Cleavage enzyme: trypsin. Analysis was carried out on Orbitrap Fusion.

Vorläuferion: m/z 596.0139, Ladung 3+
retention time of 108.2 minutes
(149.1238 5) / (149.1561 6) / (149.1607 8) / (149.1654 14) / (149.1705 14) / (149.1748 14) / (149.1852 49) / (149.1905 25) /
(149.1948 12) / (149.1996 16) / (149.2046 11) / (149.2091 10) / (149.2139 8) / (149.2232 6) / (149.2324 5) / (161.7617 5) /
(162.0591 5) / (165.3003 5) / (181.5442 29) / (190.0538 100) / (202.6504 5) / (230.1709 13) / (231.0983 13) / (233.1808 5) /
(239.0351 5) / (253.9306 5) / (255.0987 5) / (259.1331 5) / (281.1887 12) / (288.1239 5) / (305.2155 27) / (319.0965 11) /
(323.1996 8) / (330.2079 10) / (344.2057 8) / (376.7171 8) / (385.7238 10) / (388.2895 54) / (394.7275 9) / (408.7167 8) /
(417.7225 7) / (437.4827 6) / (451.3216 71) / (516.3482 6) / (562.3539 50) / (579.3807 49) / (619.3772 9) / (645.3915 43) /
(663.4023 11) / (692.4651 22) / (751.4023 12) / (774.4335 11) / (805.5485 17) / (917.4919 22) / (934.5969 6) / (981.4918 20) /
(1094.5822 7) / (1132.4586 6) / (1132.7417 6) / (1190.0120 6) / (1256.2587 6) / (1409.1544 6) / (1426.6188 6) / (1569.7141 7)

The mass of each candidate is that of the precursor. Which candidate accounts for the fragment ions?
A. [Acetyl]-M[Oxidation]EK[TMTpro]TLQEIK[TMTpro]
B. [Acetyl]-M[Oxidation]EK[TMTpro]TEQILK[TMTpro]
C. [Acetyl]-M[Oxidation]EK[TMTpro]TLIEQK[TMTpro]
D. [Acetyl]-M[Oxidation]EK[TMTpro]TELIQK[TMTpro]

(D)

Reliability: 0.99
Fragment ions: 451.3216 = y(1), 579.3807 = y(2), 692.4651 = y(3), 805.5485 = y(4), 934.5969 = y(5), 190.0538 = b(1), 319.0965 = b(2), 751.4023 = b(3), 981.4918 = b(5), 1094.5822 = b(6), 562.3539 = y(2)-NH3, 255.0987 = b(2)-CH4SO, 417.7225 = b(4)-H2O^2+, 917.4919 = b(5)-CH4SO, 162.0591 = a(1), 645.3915 = int EK[TMTpro]T-H2O, 663.4023 = int EK[TMTpro]T, 305.2155 = intact tag